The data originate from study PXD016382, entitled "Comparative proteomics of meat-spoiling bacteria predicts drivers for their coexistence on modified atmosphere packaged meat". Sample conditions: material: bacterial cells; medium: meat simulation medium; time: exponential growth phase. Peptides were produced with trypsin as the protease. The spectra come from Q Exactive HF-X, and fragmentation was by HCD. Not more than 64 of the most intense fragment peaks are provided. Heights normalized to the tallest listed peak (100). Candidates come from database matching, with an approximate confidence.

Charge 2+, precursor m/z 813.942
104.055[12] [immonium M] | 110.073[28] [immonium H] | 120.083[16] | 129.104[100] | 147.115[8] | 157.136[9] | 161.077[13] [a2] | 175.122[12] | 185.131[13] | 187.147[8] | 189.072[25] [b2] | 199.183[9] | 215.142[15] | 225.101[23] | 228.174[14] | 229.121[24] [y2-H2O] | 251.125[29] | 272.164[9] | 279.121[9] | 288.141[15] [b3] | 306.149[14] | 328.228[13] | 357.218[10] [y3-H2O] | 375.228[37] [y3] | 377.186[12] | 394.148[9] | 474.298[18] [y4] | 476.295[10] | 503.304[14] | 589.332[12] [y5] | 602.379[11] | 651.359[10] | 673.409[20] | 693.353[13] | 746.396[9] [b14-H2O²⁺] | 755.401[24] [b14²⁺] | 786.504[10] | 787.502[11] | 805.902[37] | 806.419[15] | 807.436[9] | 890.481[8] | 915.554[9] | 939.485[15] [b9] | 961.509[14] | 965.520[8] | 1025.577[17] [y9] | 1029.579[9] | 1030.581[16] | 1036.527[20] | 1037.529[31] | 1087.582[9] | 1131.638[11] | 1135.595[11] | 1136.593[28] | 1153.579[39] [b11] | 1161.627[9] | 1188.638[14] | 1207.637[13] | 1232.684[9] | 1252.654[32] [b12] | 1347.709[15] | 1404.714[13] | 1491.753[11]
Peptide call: GMVNTVSHLVDVKEV
Conf.: 99%
PTMs: none; Share of listed intensity explained: 31%; Bond coverage: 8 of 14; Protein: Large ribosomal subunit protein uL30 (rpmD, A0AAW9JSG0); Measured neutral mass: 1625.869 Da
Another precursor seems to contribute: MFDTTDQLAVNTIR (2+), giving y1 175.12, b2 279.12, b3 394.15, y4 503.30, y6 673.41, y9 1029.58